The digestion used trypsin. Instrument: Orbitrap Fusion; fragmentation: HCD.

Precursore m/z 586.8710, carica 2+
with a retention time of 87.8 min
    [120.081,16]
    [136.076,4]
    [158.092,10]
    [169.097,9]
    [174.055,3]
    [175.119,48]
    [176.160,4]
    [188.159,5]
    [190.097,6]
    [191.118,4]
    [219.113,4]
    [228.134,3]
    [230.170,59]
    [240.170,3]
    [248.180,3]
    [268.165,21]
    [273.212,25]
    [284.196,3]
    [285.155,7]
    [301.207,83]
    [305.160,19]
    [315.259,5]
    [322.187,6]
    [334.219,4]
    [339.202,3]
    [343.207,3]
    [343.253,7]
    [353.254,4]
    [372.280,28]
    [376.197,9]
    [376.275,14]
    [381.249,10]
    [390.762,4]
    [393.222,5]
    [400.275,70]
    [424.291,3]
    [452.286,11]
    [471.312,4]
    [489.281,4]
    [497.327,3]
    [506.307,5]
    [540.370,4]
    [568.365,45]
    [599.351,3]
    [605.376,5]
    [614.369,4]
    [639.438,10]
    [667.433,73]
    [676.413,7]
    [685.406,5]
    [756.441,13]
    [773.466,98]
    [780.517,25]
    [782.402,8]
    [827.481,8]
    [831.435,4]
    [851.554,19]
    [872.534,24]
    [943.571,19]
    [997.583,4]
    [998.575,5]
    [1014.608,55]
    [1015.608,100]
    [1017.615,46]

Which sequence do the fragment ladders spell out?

From precursor m/z 586.8710 and charge 2+, the neutral mass comes to 1171.727 Da.

y-ion ladder, read starting at the C-terminus, from H2O plus a proton (19.018):
y1 175.119: +156.101 = R
y2 322.187: +147.068 = F
y3 393.222: +71.035 = A
y4 506.307: +113.085 = L/I
y5 605.376: +99.069 = V
y6 676.413: +71.037 = A
y7 773.466: +97.053 = P
y8 872.534: +99.068 = V
What remains between the final y ion and the whole peptide (MH+)? 300.20 = A with the terminal +229.16

b series, N-terminal end first, starting from the mass of a proton (1.007):
b1 301.207: +300.200 = A with the terminal +229.16
b2 400.275: +99.068 = V
b3 497.327: +97.052 = P
b4 568.365: +71.038 = A
b5 667.433: +99.068 = V
b6 780.517: +113.084 = L/I
b7 851.554: +71.037 = A
Taking water and the last b ion from MH+ leaves 303.17 = a gap that fits F + R (order open)

The matched peptide reads (+229.16)-AVPAVLAFR and has a calculated mass of 1171.728 Da. The masses do not tell L from I, so that choice is not read from the ladders.

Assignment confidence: 99%
Fragment annotation:
ion	m/z
F immonium	120.081
y1-NH3	158.092
PA internal	169.097
y1	175.119
AF-CO internal	191.118
AF internal	219.113
intact tag	230.170
VPA internal	268.165
a1	273.212
AVL internal	284.196
b1	301.207
y2-NH3	305.160
y2	322.187
a2	372.280
y3-NH3	376.197
PAVL internal	381.249
y3	393.222
b2	400.275
PAVLA internal	452.286
y4-NH3	489.281
b3	497.327
y4	506.307
a4	540.370
b4	568.365
PAVLAF internal	599.351
y5	605.376
a5	639.438
b5	667.433
y6	676.413
y7-NH3	756.441
y7	773.466
b6	780.517
b7	851.554
y8	872.534